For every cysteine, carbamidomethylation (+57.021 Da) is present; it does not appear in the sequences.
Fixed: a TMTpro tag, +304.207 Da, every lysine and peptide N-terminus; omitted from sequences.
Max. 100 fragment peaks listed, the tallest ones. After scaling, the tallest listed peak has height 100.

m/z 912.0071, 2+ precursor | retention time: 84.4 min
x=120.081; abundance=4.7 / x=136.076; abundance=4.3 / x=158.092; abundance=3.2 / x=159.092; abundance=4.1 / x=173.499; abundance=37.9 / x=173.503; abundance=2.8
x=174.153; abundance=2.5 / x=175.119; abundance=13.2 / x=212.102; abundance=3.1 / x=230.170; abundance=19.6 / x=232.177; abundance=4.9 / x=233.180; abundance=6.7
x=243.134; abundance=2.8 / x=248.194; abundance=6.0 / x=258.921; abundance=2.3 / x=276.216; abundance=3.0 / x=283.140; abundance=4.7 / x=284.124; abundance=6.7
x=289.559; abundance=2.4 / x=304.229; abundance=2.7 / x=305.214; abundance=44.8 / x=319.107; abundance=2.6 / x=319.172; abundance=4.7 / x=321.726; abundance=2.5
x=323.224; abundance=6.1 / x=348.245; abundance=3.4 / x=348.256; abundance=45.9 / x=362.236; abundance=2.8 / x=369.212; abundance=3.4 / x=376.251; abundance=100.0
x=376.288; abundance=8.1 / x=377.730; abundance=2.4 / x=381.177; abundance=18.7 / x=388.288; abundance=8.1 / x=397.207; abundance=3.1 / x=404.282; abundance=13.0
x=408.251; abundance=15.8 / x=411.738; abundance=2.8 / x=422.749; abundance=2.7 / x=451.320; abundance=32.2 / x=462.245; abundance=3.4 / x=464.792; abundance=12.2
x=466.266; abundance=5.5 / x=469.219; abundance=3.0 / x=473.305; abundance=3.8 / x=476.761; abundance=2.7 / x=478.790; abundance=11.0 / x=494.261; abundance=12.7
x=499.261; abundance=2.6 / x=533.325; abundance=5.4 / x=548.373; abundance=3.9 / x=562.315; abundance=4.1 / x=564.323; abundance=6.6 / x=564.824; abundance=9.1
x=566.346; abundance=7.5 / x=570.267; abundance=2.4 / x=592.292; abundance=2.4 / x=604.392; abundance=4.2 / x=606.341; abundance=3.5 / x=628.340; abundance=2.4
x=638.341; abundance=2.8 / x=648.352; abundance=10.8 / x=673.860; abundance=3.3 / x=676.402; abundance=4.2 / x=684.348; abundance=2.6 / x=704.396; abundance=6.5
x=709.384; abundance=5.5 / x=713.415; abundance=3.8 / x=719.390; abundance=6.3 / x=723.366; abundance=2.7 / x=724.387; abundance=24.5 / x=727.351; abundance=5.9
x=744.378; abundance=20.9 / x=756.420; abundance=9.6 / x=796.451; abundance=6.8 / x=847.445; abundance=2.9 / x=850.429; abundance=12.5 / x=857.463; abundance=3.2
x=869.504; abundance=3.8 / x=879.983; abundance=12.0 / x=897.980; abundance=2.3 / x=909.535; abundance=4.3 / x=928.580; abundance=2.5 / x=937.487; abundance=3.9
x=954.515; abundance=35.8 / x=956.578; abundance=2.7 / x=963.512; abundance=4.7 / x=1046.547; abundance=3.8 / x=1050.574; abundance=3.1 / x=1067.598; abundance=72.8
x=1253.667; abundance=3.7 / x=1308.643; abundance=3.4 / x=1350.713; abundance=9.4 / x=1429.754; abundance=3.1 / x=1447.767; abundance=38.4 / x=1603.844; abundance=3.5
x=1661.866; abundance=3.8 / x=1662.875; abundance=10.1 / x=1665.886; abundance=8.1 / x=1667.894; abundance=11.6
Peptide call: APPADLPLPGGAWTR
Certainty: 0.99
Mods: only the fixed ones; Chemical formula: C78[13C]7H132N20[15N]2O22; Theoretical neutral mass: 1822.0062 Da; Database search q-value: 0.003; Measured neutral mass: 1822.000 Da; Order not shown by the fragments: A4-D5, P9-A12, W13-T14
Ion assignments:
- b1+, 376.251
- y10+, 1067.598
- a1+, 348.256
- whole tag, 305.214
- y14+, 1447.767
- y9+, 954.515
- y14++, 724.387
- y7+, 744.378
- int(PPAD), 381.177
- y1+, 175.119
- int(PPADL), 494.261
- b5+, 756.420
- y13+, 1350.713
- int(PAD), 284.124
- y7-NH3+, 727.351
- int(PGGA), 283.140
- immonium W, 159.092
- y9-NH3+, 937.487
- b2+, 473.305
- b6+, 869.504
- y12+, 1253.667
- y3+, 462.245
- y1-NH3+, 158.092
- y8+, 857.463
- y10-NH3+, 1050.574
- int(PGG), 212.102
- y14-H2O+, 1429.754
- int(PADL), 397.207
- int(PGGAW), 469.219
- int(PGGAWT), 570.267

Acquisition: Derived from Rattus norvegicus. Conditions of this sample: material: whole brain. The peptides result from digestion with trypsin. Instrument and fragmentation method: Orbitrap Fusion, HCD.